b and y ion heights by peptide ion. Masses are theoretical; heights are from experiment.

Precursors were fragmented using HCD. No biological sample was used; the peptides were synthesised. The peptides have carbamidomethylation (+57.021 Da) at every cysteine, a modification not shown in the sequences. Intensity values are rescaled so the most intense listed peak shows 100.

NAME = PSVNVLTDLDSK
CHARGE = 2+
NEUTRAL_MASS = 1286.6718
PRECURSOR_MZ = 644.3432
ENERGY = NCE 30
mz	RA (%)	Annotation
147.113	8	y1
185.092	55	b2
234.145	49	y2
284.160	19	b3
349.172	15	y3
398.203	37	b4
462.256	24	y4
497.272	30	b5
577.283	17	y5
610.356	10	b6
678.330	50	y6
711.404	2	b7
791.415	100	y7
826.430	7	b8
890.483	35	y8
1004.526	67	y9
1054.542	10	b10
1103.594	39	y10
1190.626	47	y11

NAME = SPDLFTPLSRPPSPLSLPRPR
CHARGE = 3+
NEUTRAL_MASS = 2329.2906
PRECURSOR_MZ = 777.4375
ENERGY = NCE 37
mz	RA (%)	Annotation
175.119	9	y1
185.092	20	b2
272.172	9	y2
300.119	100	b3
413.203	19	b4
525.326	3	y4
560.271	4	b5
608.862	8	y11++
638.410	2	y5
730.428	3	y13++
786.970	3	y14++
835.497	59	y15++
886.021	30	y16++
935.578	4	y8
959.555	35	y17++
1016.097	6	y18++
1073.610	7	y19++
1216.716	12	y11

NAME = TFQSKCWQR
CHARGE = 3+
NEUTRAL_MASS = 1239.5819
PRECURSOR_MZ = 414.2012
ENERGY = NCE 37
mz	RA (%)	Annotation
175.119	51	y1
249.123	4	b2
303.178	30	y2
325.147	2	y4++
389.195	8	y5++
432.711	6	y6++
489.257	55	y3
496.740	2	y7++
649.287	100	y4
777.382	27	y5
864.414	30	y6
992.473	2	y7

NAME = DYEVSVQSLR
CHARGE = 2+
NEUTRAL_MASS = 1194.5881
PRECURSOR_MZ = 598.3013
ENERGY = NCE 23
mz	RA (%)	Annotation
175.119	11	y1
279.098	41	b2
288.203	8	y2
375.235	15	y3
408.140	70	b3
459.256	8	y8++
503.294	24	y4
507.209	23	b4
540.788	3	y9++
594.241	6	b5
602.362	18	y5
689.394	100	y6
693.309	2	b6
788.462	59	y7
821.368	2	b7
908.400	3	b8
917.505	41	y8
1021.484	3	b9

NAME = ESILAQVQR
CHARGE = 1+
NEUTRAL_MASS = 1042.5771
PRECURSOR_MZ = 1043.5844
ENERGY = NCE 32
mz	RA (%)	Annotation
175.119	100	y1
217.082	10	b2
303.178	15	y2
330.166	42	b3
402.246	13	y3
443.250	27	b4
514.287	30	b5
530.305	7	y4
601.342	17	y5
642.346	25	b6
714.426	11	y6
741.414	21	b7
827.510	6	y7
914.542	69	y8

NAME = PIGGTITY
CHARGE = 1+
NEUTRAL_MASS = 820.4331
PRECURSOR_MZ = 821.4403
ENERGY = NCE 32
mz	RA (%)	Annotation
182.081	5	y1
211.144	60	b2
268.166	36	b3
283.129	24	y2
325.187	56	b4
396.213	5	y3
426.235	100	b5
539.319	33	b6
611.304	5	y6
640.366	17	b7
724.388	3	y7

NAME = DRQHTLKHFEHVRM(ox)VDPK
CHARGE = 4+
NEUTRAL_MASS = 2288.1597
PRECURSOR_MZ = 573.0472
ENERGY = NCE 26
mz	RA (%)	Annotation
147.113	3	y1
244.166	45	y2
582.307	1	b9++
644.332	4	b15+++
646.828	2	b10++
682.674	100	b16+++
715.358	1	b11++
879.480	1	b7

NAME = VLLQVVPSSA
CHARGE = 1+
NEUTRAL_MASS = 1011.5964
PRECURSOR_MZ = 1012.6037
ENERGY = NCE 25
mz	RA (%)	Annotation
213.160	3	b2
326.244	3	b3
361.172	24	y4
454.302	25	b4
460.240	15	y5
553.371	93	b5
559.309	4	y6
652.439	100	b6
687.367	3	y7
749.492	3	b7
800.451	2	y8
836.524	2	b8
923.556	6	b9

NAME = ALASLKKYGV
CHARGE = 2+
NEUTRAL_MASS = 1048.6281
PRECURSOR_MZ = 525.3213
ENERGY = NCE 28
mz	RA (%)	Annotation
118.086	2	y1
175.108	8	y2
185.128	64	b2
256.166	17	b3
338.171	5	y3
343.198	8	b4
354.226	2	y6++
397.742	27	y7++
433.261	100	y8++
438.271	10	b8++
456.282	3	b5
466.266	18	y4
466.782	6	b9++
489.803	38	y9++
594.361	24	y5
707.445	12	y6
712.472	5	b7
794.477	29	y7
865.514	48	y8
875.535	4	b8

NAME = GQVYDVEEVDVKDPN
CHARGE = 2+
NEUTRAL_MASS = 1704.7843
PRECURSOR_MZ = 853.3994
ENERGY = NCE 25
mz	RA (%)	Annotation
133.061	11	y1
186.087	58	b2
230.114	100	y2
285.156	40	b3
345.140	21	y3
458.225	7	y8++
473.235	51	y4
572.280	20	y10++
662.314	11	b6
687.331	36	y6
786.399	20	y7
791.357	12	b7
915.442	26	y8
920.400	11	b8
1019.468	13	b9
1044.484	35	y9
1143.553	20	y10
1233.563	14	b11
1258.580	22	y11
1421.643	21	y12
1476.685	27	b13

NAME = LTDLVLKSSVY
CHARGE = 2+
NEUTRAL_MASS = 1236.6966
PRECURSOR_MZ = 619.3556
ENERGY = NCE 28
mz	RA (%)	Annotation
182.081	91	y1
215.139	53	b2
281.150	11	y2
330.166	85	b3
398.234	2	y7++
443.250	34	b4
455.214	4	y4
479.284	3	b9++
542.318	32	b5
583.309	45	y5
655.403	14	b6
696.393	100	y6
783.497	2	b7
795.461	68	y7
870.529	10	b8
908.545	26	y8
957.562	24	b9
1023.572	65	y9
1056.630	19	b10
1124.620	20	y10